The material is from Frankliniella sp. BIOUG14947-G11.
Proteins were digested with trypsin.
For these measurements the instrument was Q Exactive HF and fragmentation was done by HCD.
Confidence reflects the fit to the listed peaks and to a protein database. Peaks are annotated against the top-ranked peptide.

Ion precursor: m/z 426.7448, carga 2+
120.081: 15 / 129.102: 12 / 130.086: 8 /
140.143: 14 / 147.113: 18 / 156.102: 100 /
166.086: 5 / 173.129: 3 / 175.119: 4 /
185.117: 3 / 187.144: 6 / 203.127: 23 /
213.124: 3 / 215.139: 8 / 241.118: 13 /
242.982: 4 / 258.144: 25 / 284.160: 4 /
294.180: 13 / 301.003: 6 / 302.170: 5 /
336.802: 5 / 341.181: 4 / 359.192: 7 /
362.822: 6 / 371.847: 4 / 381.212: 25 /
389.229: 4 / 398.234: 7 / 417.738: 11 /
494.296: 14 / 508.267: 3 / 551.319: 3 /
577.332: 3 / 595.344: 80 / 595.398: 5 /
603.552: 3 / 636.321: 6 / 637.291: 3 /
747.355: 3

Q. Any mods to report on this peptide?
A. Yes, the peptide bears lactylation on K2.

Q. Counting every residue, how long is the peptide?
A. Length: 7 residues.

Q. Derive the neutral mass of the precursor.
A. The m/z less the proton mass (1.00728), all multiplied by 2, is 851.475 Da.

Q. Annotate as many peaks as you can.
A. 147.113 = y1 +K | 294.180 = y2 +F | 381.212 = y3 +S | 494.296 = y4 +L | 595.344 = y5 +T | 398.234 = y6(2+) +K[+72.0211] | 258.144 = b2 +GK[+72.0211] | 359.192 = b3 +T | 129.102 = y1-18 | 130.086 = y1-17 | 577.332 = y5-18 | 389.229 = y6-18(2+) | 241.118 = b2-17 | 341.181 = b3-18 | 417.738 = prec-18(2+) | 187.144 = internal TL-28 | 215.139 = internal TL | 284.160 = internal K[+72.0211]T-18 | 302.170 = internal K[+72.0211]T | 120.081 = imm. F

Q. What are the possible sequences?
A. GK[+72.0211]TLSFK
Assignment confidence: highly likely

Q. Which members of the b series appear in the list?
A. b2 and b3.